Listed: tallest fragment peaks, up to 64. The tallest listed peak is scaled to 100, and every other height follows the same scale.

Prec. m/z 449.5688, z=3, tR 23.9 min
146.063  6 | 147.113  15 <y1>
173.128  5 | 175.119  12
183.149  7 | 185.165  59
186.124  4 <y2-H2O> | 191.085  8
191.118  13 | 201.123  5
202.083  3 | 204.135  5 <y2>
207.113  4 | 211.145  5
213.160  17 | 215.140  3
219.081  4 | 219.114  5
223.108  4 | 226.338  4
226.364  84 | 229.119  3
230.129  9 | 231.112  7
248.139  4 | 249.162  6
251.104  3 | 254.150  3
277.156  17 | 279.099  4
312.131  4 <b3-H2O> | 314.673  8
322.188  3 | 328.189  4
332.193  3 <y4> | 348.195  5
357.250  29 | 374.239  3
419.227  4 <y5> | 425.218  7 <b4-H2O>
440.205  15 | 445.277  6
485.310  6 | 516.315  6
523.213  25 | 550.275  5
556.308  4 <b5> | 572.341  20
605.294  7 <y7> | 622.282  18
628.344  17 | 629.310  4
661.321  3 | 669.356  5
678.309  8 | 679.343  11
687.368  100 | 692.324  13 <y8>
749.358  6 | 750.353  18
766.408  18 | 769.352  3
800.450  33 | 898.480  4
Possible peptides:
1. NQSIIVSGESGAGK	90%
Molecular formula: C55H95N17O22
Calculated mass: 1345.6838 Da
Intensity explained: 9%
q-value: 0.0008
Residues the ladder does not order: N1-I5, G8-E9, G11-A12

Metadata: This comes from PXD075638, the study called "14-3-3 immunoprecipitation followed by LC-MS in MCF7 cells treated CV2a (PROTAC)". In terms of species, the sample is from Homo sapiens. Conditions of this sample: strain: MCF7; material: cells; extract: pan-14-3-3 immunoprecipitation. Protease for the digest: trypsin. Acquired on Orbitrap Exploris 480 with HCD.